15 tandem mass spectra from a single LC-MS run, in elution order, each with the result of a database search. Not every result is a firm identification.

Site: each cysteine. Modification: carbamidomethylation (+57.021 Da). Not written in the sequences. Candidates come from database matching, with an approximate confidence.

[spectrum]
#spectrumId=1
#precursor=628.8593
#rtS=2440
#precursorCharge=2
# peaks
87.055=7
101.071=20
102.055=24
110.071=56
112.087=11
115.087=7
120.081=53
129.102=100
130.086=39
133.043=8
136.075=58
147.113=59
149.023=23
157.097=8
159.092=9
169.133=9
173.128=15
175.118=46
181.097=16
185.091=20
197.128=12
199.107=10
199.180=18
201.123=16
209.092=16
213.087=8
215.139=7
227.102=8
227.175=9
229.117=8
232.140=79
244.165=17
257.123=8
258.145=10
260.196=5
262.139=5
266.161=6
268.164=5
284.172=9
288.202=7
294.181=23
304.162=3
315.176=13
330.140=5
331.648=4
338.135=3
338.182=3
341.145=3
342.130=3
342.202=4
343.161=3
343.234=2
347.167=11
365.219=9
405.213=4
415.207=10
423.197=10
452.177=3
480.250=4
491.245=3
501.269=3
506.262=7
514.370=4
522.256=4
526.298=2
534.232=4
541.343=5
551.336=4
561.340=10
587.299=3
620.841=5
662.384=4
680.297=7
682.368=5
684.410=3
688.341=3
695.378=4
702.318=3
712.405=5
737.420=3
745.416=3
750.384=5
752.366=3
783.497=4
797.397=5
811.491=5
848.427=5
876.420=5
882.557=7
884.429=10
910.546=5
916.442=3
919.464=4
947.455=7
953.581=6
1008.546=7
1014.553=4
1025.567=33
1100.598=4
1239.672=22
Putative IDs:
1) RGAQVSLVVN(+0.98)GR, very high, 99%
Modified residues: deamidation on N10
Calculated mass: 1255.6997 Da
Error: +3.5 ppm
Bonds covered: 7 of 11
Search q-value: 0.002
Protein match: Metallo-beta-lactamase domain-containing protein 1 (A0A5K4F0M2)
Residues whose order the peaks leave open: G2-V5, S6-L7
Assignments: immonium Q (101.071), immonium R-NH3 (112.087), y1 (175.118), y2 (232.140), y3-NH3 (330.140), y3 (347.167), a7 (684.410), b7-NH3 (695.378), b7 (712.405), y7 (745.416), b8 (811.491), b9 (910.546), b10-NH3 (1008.546), b10 (1025.567), y11 (1100.598)

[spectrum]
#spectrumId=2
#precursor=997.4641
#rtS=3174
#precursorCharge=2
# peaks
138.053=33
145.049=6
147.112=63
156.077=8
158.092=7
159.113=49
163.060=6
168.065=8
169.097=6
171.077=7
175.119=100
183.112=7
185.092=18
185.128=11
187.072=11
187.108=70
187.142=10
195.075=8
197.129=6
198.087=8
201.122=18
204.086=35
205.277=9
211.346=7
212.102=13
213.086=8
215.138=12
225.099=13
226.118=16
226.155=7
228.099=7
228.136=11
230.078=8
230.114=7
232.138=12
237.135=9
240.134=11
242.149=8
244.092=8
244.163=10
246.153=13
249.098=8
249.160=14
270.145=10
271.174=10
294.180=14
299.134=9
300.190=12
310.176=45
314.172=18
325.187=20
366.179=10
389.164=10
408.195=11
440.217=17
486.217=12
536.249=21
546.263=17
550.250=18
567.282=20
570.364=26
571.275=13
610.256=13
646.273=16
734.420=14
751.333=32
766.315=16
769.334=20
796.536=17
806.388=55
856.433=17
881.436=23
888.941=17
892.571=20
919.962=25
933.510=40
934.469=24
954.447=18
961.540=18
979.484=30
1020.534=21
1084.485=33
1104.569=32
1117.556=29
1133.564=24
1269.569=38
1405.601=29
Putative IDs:
1) SVLSSPSNHSIDSDQEYK selected as M+1, moderate, 65%
2) something unlisted, very low, 35%
Assignments: y1 (147.112), a2 (159.113), b2-H2O (169.097), b2 (187.108), PSN internal (299.134), b3 (300.190), y2 (310.176), y4-NH3 (550.250), y4 (567.282), y6-H2O (751.333), y6 (769.334), y9 (1084.485), y12-NH3 (1405.601)

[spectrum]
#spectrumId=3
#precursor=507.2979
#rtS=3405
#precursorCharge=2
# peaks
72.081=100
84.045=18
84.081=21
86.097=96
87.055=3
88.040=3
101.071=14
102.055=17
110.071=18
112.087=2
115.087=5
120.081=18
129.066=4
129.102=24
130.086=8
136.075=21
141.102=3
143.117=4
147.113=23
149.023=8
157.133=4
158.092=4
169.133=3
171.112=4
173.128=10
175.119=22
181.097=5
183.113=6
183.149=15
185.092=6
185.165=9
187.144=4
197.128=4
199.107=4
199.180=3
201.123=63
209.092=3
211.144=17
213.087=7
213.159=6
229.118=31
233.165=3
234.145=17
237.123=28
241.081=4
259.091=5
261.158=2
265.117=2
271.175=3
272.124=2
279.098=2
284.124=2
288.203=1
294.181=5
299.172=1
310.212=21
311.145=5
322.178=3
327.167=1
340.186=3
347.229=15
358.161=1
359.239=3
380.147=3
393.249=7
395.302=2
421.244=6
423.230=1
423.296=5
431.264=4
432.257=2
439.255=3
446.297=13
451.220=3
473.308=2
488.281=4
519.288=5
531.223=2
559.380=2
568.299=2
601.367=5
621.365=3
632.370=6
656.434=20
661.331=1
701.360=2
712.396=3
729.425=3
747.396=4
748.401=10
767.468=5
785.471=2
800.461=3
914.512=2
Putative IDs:
1) VEEPIVLSK, very high, 99%
Modified residues: none
Calculated mass: 1012.5805 Da
Error: +0.8 ppm
Bonds covered: 8 of 8
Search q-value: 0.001
Cleavage: one end was not made by the enzyme
Residues whose order the peaks leave open: none
Assignments: immonium V (72.081), immonium E-H2O (84.045), immonium K-NH3 (84.081), immonium L/I (86.097), immonium E (102.055), y1-H2O (129.102), y1-NH3 (130.086), y1 (147.113), PI-CO internal (183.149), IV-CO internal (185.165), a2 (201.123), PI internal (211.144), IV internal (213.159), b2 (229.118), y2 (234.145), EE-H2O internal (241.081), EE internal (259.091), PIV internal (310.212), EPI-H2O internal (322.178), EPI internal (340.186), y3 (347.229), b3 (358.161), PIVL internal (423.296), EPIV internal (439.255), y4 (446.297), y5 (559.380), b5 (568.299), y6 (656.434), y7-H2O (767.468), y7 (785.471), y8 (914.512)

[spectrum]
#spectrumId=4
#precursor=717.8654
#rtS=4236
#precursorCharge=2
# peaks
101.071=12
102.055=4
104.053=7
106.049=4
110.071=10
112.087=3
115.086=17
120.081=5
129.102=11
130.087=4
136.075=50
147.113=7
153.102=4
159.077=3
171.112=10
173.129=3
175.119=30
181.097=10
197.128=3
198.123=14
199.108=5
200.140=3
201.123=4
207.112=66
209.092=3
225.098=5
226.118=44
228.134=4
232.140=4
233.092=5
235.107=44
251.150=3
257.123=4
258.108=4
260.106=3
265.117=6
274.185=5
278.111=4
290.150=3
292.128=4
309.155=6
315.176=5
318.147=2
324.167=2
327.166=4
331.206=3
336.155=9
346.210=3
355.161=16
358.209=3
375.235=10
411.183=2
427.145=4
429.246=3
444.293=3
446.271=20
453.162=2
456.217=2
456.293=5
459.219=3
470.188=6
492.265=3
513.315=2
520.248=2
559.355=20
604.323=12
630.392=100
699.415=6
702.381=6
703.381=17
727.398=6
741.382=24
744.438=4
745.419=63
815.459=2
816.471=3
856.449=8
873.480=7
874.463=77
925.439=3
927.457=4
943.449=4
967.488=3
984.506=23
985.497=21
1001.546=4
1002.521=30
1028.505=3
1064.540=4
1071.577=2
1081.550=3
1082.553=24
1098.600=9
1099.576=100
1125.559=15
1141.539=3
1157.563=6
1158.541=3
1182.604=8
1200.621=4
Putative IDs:
1) AYTPQEN(+0.98)ALATVR, very high, 99%
Modified residues: deamidation on N7
Calculated mass: 1433.7151 Da
Error: +0.8 ppm
Bonds covered: 11 of 12
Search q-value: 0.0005
Protein match: Fructose-bisphosphate aldolase (P53442)
Residues whose order the peaks leave open: A1-Y2
Assignments: immonium Q (101.071), immonium E (102.055), immonium R-NH3 (112.087), immonium Y (136.075), TP-CO internal (171.112), TV-CO internal (173.129), y1 (175.119), TP-H2O internal (181.097), PQ-CO internal (198.123), TP internal (199.108), TV internal (201.123), a2 (207.112), PQ internal (226.118), b2 (235.107), QE internal (258.108), YT internal (265.117), y2 (274.185), TPQ-H2O internal (309.155), b3-H2O (318.147), TPQ internal (327.166), b3 (336.155), PQE internal (355.161), y3-NH3 (358.209), y3 (375.235), y4-NH3 (429.246), y4 (446.271), PQEN(+0.98) internal (470.188), y5 (559.355), y6 (630.392), y7 (745.419), y8-H2O (856.449), y8 (874.463), y9-H2O (984.506), y9-NH3 (985.497), y9 (1002.521), y10-NH3 (1082.553), y10 (1099.576), y11-H2O (1182.604), y11 (1200.621)

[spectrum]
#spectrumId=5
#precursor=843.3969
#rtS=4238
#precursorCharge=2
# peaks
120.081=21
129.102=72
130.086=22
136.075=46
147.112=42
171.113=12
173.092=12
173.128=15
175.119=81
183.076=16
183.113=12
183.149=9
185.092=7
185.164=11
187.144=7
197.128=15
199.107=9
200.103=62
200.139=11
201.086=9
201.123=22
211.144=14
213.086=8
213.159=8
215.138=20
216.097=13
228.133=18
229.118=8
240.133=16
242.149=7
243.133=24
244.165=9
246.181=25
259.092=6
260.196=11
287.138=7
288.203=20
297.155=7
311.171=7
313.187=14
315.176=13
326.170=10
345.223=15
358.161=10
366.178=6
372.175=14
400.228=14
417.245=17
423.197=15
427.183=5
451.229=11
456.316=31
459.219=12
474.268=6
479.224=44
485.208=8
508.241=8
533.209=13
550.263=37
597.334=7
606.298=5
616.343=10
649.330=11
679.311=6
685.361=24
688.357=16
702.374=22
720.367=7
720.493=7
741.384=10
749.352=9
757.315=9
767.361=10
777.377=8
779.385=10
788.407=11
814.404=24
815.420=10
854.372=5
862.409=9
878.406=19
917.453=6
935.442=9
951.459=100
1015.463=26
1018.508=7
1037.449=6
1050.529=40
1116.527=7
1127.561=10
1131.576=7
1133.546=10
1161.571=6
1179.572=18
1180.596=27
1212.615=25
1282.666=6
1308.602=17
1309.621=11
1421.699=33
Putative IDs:
1) AQLEEVHEQM(+15.99)EGLR selected as M+1, moderate, 65%
2) something unlisted, very low, 35%
Assignments: y1 (175.119), b2-NH3 (183.076), b2 (200.103), y2 (288.203), b3 (313.187), y3 (345.223), y4 (474.268), y8++ (508.241), y6-CH4SO (685.361), y6 (749.352), y7-CH4SO (814.404), y7 (878.406), y8-CH4SO (951.459), y8 (1015.463), y9-CH4SO (1050.529), y10-CH4SO (1179.572), y12-CH4SO (1421.699)

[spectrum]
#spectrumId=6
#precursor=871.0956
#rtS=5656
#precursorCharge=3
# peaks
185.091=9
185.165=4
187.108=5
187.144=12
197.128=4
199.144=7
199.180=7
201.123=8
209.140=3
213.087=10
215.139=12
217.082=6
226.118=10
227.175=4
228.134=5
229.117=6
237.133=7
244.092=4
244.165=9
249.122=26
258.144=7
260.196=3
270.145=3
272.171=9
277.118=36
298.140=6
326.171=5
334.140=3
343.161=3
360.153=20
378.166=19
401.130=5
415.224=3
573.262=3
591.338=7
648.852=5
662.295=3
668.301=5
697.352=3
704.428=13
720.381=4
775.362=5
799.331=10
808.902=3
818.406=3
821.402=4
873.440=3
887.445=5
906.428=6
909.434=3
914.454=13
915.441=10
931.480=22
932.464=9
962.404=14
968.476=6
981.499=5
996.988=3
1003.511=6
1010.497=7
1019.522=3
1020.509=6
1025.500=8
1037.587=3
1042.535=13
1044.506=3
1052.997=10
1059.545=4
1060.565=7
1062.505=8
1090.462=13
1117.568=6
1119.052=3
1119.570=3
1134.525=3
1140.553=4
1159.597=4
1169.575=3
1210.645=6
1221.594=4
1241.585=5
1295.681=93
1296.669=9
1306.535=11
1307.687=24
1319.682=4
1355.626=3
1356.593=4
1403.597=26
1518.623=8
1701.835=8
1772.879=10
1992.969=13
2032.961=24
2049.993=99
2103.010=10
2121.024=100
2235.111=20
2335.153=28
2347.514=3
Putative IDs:
1) FETLAGGYASGFNHVKPN(+0.98)EYRPR, high, 85%
2) FETLAGGYASGFN(+0.98)HVKPNEYRPR, very low, 10%
Modified residues: deamidation on N18
Calculated mass: 2610.2615 Da
Error: +1.3 ppm
Bonds covered: 14 of 22
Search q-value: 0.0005
Protein match: Putative gelsolin (G4VIJ1)
Residues whose order the peaks leave open: F1-E2, S10-N13, H14-V15, P17-N18, Y20-R21, P22-R23
Assignments (first sequence): PN(+0.98)-CO internal (185.091), TL-CO internal (187.144), TL-H2O internal (197.128), HV-CO internal (209.140), PN(+0.98) internal (213.087), TL internal (215.139), HV internal (237.133), a2 (249.122), y2 (272.171), b2 (277.118), b3-H2O (360.153), b3 (378.166), y4 (591.338), y10++ (648.852), y11-NH3++ (697.352), y5 (720.381), y7-H2O (914.454), y7-NH3 (915.441), y7 (932.464), y16++ (968.476), y17++ (996.988), y18++ (1025.500), y8-H2O (1042.535), y8 (1060.565), y20++ (1117.568), y10 (1296.669), y14 (1701.835), y15 (1772.879), y17 (1992.969), y18-NH3 (2032.961), y18 (2049.993), y19-H2O (2103.010), y19 (2121.024), y21 (2335.153)

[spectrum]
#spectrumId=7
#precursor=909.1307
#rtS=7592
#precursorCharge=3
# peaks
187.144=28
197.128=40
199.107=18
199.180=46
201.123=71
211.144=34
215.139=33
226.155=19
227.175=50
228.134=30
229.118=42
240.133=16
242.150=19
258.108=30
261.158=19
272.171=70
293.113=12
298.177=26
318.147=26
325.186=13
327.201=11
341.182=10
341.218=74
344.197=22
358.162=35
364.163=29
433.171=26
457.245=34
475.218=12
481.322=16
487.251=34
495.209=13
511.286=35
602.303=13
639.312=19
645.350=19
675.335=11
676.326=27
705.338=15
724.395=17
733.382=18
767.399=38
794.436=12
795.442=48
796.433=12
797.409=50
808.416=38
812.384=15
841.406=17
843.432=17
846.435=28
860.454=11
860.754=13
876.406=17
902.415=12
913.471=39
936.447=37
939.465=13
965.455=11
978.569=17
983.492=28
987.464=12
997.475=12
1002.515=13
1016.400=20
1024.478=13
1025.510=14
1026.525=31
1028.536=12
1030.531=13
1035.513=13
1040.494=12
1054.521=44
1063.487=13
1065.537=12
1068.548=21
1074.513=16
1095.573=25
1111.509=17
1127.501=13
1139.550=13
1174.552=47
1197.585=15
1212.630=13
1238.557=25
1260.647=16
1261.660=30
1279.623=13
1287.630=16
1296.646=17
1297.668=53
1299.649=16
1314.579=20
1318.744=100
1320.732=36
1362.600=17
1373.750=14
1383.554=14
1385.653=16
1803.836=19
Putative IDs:
1) RKPVPGYDISFLITNFHTEQM(+15.99)SK selected as M+1, very low, 30%
2) something unlisted, moderate, 70%
Assignments: b8++ (457.245), b4 (481.322), y11++ (676.326), b14++ (794.436), y7-CH4SO (812.384), y14-NH3++ (841.406), y7 (876.406), b8 (913.471), b10-H2O (1095.573), y10 (1238.557), b11 (1260.647), b11 13C (1261.660), y11-CH4SO (1287.630), b12 (1373.750)

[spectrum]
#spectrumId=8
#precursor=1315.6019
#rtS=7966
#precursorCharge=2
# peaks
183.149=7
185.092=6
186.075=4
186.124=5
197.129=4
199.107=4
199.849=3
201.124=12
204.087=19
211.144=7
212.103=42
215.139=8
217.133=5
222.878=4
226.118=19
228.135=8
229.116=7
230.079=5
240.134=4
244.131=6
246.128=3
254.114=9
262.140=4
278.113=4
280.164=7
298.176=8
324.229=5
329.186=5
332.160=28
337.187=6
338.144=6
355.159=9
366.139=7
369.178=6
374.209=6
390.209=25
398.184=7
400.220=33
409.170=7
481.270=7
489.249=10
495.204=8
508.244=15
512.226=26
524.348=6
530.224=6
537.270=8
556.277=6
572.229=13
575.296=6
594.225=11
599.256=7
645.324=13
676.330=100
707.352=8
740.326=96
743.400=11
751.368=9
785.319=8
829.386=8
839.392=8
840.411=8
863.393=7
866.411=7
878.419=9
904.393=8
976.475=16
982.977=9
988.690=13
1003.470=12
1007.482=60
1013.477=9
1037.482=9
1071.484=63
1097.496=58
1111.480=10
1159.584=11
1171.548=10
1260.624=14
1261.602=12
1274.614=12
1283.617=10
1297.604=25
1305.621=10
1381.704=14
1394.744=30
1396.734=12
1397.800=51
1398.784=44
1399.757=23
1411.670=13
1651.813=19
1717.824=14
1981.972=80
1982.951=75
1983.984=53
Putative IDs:
1) VESSPNWNPSSPIYPAYPAYM(+15.99)DK selected as M+1, very low, 35%
2) something unlisted, moderate, 65%
Assignments: a2 (201.124), b2 (229.116), y2-H2O (244.131), y2 (262.140), y3 (409.170), y4 (572.229), y6-CH4SO (676.330), y6 (740.326), y7-CH4SO (839.392), y9-CH4SO (1007.482), y9 (1071.484), y11-CH4SO (1283.617)

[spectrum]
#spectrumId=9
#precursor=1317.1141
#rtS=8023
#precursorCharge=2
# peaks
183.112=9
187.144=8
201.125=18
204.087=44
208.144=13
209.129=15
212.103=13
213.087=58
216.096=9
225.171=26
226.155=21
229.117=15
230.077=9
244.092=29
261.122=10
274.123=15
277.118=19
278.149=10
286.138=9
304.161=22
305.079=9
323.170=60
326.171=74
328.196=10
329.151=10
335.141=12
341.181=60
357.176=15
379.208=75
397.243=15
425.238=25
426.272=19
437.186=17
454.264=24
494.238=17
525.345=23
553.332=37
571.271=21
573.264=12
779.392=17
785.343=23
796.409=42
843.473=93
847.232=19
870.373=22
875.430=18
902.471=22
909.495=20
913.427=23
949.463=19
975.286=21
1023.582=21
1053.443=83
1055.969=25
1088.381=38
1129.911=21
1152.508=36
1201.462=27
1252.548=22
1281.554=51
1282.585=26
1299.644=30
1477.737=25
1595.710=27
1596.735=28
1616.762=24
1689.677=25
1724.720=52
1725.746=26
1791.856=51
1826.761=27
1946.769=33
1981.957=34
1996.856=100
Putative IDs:
1) KPDIVNEIICCCN(+0.98)NHEIMMLK selected as M+1, very low, 25%
2) KPDIVNEIICCCNN(+0.98)HEIMMLK selected as M+1, very low, 25%
3) KPDIVNEIICCCNNHEIMMLK selected as M+2, very low, 10%
4) something unlisted, low, 40%
Assignments (first sequence): b2-H2O (208.144), b2-NH3 (209.129), b2 (226.155), b3-H2O (323.170), b3 (341.181), a4 (426.272), b4 (454.264), b5 (553.332), b7-NH3 (779.392), b7 (796.409), b8 (909.495), b17++ (1055.969), y20++ (1252.548)

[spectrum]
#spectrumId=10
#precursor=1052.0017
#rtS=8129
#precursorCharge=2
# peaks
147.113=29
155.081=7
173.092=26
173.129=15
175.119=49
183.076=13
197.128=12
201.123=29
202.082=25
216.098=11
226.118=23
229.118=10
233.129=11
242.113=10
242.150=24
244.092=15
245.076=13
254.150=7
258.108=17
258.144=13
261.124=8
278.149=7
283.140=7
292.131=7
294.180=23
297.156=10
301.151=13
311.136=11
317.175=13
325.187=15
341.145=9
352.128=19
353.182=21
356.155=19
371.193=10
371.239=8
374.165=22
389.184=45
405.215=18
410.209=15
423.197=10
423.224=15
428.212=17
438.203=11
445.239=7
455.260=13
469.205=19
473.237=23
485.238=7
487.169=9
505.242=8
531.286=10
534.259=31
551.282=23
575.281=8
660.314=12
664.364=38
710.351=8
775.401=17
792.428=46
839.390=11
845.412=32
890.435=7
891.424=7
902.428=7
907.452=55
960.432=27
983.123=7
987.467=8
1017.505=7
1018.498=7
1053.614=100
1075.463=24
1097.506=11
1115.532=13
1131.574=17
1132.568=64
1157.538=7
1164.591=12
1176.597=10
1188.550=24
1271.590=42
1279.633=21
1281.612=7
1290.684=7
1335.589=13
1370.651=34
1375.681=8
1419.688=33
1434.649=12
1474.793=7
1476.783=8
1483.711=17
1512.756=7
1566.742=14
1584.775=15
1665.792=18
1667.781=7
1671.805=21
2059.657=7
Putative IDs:
1) ATSNVFGM(+15.99)FPQN(+0.98)QIQEFK, high, 95%
Modified residues: oxidation on M8 and deamidation on N12
Calculated mass: 2101.9779 Da
Error: +5.2 ppm
Bonds covered: 13 of 17
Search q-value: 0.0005
Protein match: Myosin regulatory light chain, putative (G4LUD9)
Residues whose order the peaks leave open: A1-T2, S3-N4, G7-M8, P10-Q11
Assignments: y1 (147.113), b2-H2O (155.081), b2 (173.092), b3-H2O (242.113), SNV-H2O internal (283.140), y2 (294.180), SNV internal (301.151), PQN(+0.98) internal (341.145), IQE-H2O internal (353.182), b4-H2O (356.155), IQE internal (371.193), b4 (374.165), y3-H2O (405.215), y3 (423.224), a5 (445.239), PQN(+0.98)Q internal (469.205), b5 (473.237), QN(+0.98)QI internal (485.238), y4-NH3 (534.259), y4 (551.282), y5 (664.364), PQN(+0.98)QIQ internal (710.351), y6-NH3 (775.401), y6 (792.428), y7-NH3 (890.435), y7 (907.452), y8-H2O (1017.505), y8-NH3 (1018.498), y9-NH3 (1115.532), y9 (1132.568), y10 (1279.633), y12-CH4SO (1419.688), y12 (1483.711)

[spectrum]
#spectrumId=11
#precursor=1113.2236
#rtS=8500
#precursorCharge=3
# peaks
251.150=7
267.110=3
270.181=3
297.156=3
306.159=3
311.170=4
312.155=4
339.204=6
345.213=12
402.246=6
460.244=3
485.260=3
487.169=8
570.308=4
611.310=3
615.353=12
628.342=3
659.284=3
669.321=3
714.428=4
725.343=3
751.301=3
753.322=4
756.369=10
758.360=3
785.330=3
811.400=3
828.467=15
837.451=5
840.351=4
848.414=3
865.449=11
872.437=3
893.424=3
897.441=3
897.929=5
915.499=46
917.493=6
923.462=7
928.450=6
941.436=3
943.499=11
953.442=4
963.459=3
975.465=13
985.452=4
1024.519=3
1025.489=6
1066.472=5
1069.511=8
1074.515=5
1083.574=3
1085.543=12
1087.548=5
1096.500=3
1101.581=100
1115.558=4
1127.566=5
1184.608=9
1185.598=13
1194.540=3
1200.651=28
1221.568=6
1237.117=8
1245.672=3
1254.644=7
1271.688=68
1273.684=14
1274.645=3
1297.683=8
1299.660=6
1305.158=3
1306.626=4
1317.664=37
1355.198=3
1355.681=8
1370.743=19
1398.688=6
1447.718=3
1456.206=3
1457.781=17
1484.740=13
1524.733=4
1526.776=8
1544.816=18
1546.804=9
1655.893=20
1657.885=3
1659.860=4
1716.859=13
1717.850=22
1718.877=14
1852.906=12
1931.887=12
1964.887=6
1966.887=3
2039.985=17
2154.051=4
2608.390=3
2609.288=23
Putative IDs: no peptide assigned

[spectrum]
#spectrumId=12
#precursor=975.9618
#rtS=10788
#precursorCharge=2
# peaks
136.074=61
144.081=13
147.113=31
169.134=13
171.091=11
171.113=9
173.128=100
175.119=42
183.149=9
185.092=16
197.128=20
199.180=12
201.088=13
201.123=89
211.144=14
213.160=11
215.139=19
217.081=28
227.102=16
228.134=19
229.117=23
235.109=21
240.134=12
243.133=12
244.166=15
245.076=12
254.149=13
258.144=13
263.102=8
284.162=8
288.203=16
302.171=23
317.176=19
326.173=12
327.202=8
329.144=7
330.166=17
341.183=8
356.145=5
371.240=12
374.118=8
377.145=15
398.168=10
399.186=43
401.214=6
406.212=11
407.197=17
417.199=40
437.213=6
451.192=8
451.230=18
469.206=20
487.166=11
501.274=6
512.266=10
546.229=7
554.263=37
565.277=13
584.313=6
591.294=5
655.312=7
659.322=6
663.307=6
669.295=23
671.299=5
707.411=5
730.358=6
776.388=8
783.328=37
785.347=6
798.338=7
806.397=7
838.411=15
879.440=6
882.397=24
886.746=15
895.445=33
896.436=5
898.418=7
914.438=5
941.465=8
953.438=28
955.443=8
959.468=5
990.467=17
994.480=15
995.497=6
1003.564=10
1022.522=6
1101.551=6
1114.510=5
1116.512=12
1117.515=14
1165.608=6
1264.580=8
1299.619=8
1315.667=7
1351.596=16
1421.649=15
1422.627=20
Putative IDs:
1) SITDIASFYAVNDFMEK, very high, 99%
Modified residues: none
Calculated mass: 1949.9081 Da
Error: +0.5 ppm
Bonds covered: 12 of 16
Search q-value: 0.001
Cleavage: one end was not made by the enzyme
Residues whose order the peaks leave open: S1-I2, A6-F8, M15-E16
Assignments: immonium Y (136.074), y1 (147.113), a2 (173.128), b2 (201.123), y2-H2O (258.144), b3-H2O (284.162), b3 (302.171), VND internal (329.144), ITD internal (330.166), NDF internal (377.145), SFY internal (398.168), b4-H2O (399.186), y3 (407.197), b4 (417.199), ASFY internal (469.206), b5-H2O (512.266), y4 (554.263), y5 (669.295), y6 (783.328), y7 (882.397), y8 (953.438), y9 (1116.512), y9 13C (1117.515), y12 (1421.649)

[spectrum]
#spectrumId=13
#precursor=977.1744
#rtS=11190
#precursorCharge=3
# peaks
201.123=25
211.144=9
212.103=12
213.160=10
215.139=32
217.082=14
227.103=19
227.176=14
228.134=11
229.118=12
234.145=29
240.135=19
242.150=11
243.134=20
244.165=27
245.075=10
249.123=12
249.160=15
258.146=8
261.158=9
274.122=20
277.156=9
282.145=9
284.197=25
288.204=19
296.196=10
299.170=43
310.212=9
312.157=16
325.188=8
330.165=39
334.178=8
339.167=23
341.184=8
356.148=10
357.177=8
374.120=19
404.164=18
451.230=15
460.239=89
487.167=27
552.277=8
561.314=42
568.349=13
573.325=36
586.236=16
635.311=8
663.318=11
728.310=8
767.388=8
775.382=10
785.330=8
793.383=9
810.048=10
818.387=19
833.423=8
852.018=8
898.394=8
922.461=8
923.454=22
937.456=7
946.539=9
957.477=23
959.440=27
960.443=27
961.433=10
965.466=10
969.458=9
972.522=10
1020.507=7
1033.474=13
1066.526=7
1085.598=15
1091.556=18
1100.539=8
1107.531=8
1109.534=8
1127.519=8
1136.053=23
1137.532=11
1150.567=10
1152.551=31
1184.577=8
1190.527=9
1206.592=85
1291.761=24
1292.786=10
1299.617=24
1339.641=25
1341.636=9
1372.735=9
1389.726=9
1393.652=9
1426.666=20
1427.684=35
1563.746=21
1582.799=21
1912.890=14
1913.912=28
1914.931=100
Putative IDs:
1) LGLIYVPGTTPGPVHSYCLLNDSWLR selected as M+1, moderate, 70%
2) something unlisted, very low, 30%
Assignments: b3 (284.197), y2 (288.204), y5-NH3++ (330.165), y4 (561.314), y16++ (957.477), y10 (1339.641), y11 (1426.666), y12 (1563.746), y16 (1913.912), y16 13C (1914.931)

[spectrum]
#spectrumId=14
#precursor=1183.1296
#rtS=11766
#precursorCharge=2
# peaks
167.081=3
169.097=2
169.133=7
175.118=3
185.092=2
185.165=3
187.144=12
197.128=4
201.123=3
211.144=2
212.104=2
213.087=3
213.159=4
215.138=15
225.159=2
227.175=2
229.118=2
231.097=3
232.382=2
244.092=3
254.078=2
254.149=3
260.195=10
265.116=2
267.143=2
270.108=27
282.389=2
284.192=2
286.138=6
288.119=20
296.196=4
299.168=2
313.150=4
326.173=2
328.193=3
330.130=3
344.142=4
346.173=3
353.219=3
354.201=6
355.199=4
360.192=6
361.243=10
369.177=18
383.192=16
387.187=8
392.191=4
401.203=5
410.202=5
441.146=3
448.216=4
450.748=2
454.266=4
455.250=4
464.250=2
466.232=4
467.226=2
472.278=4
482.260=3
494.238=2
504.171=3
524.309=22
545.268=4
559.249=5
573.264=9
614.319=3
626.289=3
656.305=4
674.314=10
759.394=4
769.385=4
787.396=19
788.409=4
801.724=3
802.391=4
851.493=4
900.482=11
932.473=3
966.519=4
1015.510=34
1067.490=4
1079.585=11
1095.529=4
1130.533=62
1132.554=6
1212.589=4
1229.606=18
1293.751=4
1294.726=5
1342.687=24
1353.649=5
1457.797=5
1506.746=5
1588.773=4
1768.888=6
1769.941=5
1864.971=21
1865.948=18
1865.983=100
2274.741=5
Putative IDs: no peptide assigned

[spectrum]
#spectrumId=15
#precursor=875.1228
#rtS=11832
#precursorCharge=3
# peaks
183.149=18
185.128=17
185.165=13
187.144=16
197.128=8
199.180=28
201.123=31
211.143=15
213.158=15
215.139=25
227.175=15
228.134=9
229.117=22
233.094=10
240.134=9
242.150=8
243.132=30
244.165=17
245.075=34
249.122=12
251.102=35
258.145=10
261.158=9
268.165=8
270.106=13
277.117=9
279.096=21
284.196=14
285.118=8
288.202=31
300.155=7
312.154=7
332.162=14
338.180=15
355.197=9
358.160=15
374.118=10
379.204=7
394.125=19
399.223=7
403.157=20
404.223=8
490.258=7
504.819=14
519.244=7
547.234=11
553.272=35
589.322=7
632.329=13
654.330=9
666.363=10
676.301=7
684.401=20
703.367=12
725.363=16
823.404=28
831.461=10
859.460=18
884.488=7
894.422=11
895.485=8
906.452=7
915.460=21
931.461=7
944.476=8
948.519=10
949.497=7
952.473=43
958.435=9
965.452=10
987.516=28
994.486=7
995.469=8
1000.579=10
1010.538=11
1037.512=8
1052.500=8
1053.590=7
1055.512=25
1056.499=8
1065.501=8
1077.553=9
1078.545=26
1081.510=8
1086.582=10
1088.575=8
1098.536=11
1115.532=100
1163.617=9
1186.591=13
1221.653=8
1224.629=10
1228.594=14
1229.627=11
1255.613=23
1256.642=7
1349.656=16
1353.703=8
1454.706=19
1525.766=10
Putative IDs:
1) M(+15.99)ASGELFDVLVIGGGATGAGVALDAASR selected as M+2, high, 85%
2) something unlisted, very low, 15%
Modified residues: oxidation on M1
Calculated mass: 2620.3167 Da
Bonds covered: 7 of 27
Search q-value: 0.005
Residues whose order the peaks leave open: M1-A16, G18-A19, G20-V21, A25-R28
Assignments: y4 (404.223), y5 (519.244), y6 (632.329), y7 (703.367), y9 (859.460), y11 (987.516), y12 (1088.575), y15-H2O (1255.613), y15-NH3 (1256.642), y18-NH3 (1525.766)

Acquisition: The sample was taken from Schistosoma mansoni. Recorded for this sample: material: male head; time: adult, 45 days after mouse infection; sex: male. Digestion protease: trypsin.